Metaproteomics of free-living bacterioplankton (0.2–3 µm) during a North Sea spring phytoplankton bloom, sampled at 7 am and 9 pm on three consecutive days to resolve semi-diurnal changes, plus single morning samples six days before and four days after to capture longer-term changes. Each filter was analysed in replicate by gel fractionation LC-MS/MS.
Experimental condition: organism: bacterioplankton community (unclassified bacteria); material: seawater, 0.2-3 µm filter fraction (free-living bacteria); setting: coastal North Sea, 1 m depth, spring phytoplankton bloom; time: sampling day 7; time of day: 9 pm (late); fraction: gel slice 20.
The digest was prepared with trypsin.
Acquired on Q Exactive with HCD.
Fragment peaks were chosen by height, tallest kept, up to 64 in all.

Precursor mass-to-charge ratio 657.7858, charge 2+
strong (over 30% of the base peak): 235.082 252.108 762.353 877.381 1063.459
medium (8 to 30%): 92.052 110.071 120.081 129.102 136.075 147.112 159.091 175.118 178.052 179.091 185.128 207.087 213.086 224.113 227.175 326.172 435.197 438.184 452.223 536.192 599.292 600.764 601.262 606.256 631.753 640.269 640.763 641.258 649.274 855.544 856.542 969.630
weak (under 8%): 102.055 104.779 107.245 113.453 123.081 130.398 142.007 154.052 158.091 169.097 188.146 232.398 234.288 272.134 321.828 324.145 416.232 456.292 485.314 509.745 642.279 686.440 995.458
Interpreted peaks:
- 110.071: Imm-H
- 120.081: Imm-F
- 136.075: Imm-Y
- 158.091: y1-NH3
- 159.091: Imm-W
- 175.118: y1
- 224.113: a2
- 235.082: b2-NH3
- 252.108: b2
- 272.134: y2-NH3
- 324.145: internal HW
- 435.197: y3-NH3
- 438.184: b3
- 452.223: y3
- 536.192: b4-NH3
- 599.292: y4
- 600.764: y8++
- 601.262: y8++ M+1
- 649.274: precursor-NH3++
- 762.353: y5
- 877.381: y6
- 1063.459: y7
Peptide candidates:
1) NHWDYFYNR (prob. 99%)
Mods: none
Calculated mass: 1313.5578 Da
Precursor mass error: -0.5 ppm
Cleavages seen: 7 of 8
Observed mass: 1313.557 Da